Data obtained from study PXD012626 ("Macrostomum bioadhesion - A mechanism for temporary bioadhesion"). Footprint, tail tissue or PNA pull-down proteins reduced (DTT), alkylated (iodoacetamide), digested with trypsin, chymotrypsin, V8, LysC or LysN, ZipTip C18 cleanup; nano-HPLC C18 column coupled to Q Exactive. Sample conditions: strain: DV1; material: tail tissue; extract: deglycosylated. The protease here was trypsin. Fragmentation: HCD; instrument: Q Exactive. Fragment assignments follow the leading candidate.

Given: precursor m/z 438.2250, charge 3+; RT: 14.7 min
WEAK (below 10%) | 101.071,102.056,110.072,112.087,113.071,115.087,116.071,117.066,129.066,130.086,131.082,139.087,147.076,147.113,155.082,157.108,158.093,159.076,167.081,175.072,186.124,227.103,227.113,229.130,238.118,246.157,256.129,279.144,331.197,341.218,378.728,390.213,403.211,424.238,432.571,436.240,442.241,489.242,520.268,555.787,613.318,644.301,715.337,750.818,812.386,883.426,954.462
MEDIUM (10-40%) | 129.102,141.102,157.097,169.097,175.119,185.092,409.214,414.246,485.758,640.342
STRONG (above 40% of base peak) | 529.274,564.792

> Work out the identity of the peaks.
y1	175.119
y2	246.157
y4	414.246
y6	640.342
y8^2+	442.241
y9^2+	485.758
y10^2+	529.274
y11^2+	564.792
y12^2+	613.318
y12^3+	409.214
b2	185.092
b3	256.129
y1-H2O	157.108
y1-NH3	158.093
y2-NH3	229.130
y7-NH3^2+	390.213
y10-H2O^2+	520.268
y11-H2O^2+	555.787
b2-H2O	167.081
b3-H2O	238.118
a2	157.097
internal AS-CO	131.082
internal PA-CO	141.102
internal SS-CO	147.076
internal AS	159.076
internal PA	169.097
internal SS	175.072
internal PE	227.103
imm E	102.056
imm R-NH3	112.087

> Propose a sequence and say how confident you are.
SPASSSRPEPAAR
Conf.: 0.99